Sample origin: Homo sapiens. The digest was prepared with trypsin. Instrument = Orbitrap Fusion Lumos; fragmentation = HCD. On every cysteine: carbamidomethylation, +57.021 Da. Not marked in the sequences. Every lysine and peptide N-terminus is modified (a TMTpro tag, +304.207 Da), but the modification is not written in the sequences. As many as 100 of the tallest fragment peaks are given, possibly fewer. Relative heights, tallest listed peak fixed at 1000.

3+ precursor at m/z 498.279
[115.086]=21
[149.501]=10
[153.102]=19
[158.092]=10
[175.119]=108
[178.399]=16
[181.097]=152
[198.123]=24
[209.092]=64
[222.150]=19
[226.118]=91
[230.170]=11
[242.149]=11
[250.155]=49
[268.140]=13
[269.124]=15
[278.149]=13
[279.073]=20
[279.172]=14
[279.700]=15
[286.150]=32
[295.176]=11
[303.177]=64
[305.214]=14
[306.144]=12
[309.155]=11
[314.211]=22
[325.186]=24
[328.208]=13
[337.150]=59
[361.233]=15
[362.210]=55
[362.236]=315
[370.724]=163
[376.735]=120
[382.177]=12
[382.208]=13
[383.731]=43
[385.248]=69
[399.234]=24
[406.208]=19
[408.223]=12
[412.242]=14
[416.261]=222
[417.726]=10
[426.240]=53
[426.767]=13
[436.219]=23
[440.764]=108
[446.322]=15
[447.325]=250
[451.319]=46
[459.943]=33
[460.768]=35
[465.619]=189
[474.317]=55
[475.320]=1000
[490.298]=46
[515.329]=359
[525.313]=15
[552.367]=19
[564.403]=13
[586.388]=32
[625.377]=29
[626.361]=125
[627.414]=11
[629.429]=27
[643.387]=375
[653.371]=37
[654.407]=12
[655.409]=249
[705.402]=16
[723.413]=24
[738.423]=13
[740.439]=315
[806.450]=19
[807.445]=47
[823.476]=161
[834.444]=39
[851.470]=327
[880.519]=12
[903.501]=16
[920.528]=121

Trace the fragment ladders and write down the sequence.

Neutral mass 1491.815 Da (precursor m/z 498.279, 3+).

In the y series, reading runs from the C-terminus and begins at water plus a proton (19.018):
y1 175.119: +156.101 = R
y2 303.177: +128.058 = Q
y3 416.261: +113.084 = L/I
y4 515.329: +99.068 = V
y5 643.387: +128.058 = Q
y6 740.439: +97.052 = P
Delta mass, final y ion to intact peptide (MH+): 752.38 = an unresolved gap

b ions read from the N-terminal end; the starting point is a proton (1.007):
b1 362.236: +361.229 = G with the terminal +304.21
b2 475.320: +113.084 = L/I

Between the cleavages of b 475.320 and y 740.439, by the precursor mass: 278.07 = maybe D + Y, or M + M(+15.99); order not shown

What the steps support is GL{278.07}PQVLQR; they leave the rest open. L = Leu or Ile.

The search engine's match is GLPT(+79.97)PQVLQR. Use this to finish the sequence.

PT(+79.97) weighs 278.067, for the gap of 278.07.
Peptide mass: 1491.814 Da (calculated).

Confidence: confident, 99%
Fragment assignments: 158.092 y1-NH3; 175.119 y1; 198.123 int. PQ-CO; 226.118 int. PQ; 242.149 int. LQ; 279.073 int. PT(+79.97); 286.150 y2-NH3; 303.177 y2; 305.214 tag ion; 325.186 int. PQV; 362.210 y6-NH3++; 362.236 b1; 370.724 y6++; 399.234 y3-NH3; 412.242 y7-H3PO4++; 416.261 y3; 447.325 a2; 460.768 y8-H3PO4++; 465.619 precursor-H3PO4+++; 475.320 b2; 515.329 y4; 626.361 y5-NH3; 643.387 y5; 655.409 b4-H3PO4; 723.413 y6-NH3; 740.439 y6; 823.476 y7-H3PO4; 880.519 b6-H3PO4; 920.528 y8-H3PO4